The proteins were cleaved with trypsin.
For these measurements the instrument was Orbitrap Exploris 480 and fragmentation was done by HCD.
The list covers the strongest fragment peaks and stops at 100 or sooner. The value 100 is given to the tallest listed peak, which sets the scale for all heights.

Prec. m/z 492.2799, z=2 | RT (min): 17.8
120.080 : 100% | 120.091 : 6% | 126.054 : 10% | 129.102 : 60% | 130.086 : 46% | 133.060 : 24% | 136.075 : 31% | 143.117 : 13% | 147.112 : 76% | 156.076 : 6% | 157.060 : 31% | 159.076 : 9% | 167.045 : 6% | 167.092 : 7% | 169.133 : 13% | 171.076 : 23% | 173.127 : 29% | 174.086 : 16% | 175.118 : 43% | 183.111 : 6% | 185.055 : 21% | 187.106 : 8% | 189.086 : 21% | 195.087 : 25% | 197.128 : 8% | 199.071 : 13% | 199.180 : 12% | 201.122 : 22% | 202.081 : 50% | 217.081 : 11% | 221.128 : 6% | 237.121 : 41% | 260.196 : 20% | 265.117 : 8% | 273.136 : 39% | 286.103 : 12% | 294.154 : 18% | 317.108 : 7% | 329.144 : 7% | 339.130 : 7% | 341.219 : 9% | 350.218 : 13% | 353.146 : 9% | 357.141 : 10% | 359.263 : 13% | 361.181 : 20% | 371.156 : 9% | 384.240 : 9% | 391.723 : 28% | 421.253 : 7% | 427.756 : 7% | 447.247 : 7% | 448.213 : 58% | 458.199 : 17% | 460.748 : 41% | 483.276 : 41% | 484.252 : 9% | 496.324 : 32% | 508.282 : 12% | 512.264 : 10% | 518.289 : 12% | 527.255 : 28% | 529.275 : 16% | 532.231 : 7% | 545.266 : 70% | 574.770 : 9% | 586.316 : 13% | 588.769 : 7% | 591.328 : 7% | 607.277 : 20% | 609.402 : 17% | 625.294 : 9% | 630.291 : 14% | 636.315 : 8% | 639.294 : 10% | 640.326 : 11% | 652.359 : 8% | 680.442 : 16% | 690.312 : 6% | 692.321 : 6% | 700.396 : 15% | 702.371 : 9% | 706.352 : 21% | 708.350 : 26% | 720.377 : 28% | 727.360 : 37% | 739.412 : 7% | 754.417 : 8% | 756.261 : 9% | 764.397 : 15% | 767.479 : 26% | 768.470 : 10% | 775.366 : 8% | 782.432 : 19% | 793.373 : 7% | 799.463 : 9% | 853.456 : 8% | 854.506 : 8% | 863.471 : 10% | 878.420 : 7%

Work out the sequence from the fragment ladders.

Precursor neutral mass is 982.545 Da (m/z 492.2799, charge state 2+).

y series read C-terminus first; origin at water plus a proton (19.018):
y1 147.112: +128.094 = K
y2 260.196: +113.084 = L/I
y3 359.263: +99.067 = V
y4 496.324: +137.061 = H
y5 609.402: +113.078 = L/I
y6 680.442: +71.040 = A
y7 767.479: +87.037 = S
y8 854.506: +87.027 = S
Last y -> MH+ (whole peptide): 129.05 = E

The b-ion series, read from the N-terminus, with a start of 1.007 (one proton):
b2 217.081: +216.074 = tentatively D + T, or E + S, order unknown
b ion 625.294: +408.213 = a gap, left open
What is left from the last b ion to MH+ less water: 340.25 = a gap, left open

Match: ESSAIHVIK, calculated mass 982.545 Da. These steps cannot tell L from I.

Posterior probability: 0.99
Marked peaks: 129.10 y1-H2O+, 130.09 y1-NH3+, 147.11 y1+, 189.09 a2+, 199.07 b2-H2O+, 217.08 b2+, 260.20 y2+, 286.10 b3-H2O+, 350.22 internal IHV, 357.14 b4-H2O+, 359.26 y3+, 384.24 y7++, 421.25 internal AIHV, 427.76 y8++, 483.28 p-H2O++, 496.32 y4+, 607.28 b6-H2O+, 609.40 y5+, 625.29 b6+, 680.44 y6+, 706.35 b7-H2O+, 767.48 y7+, 854.51 y8+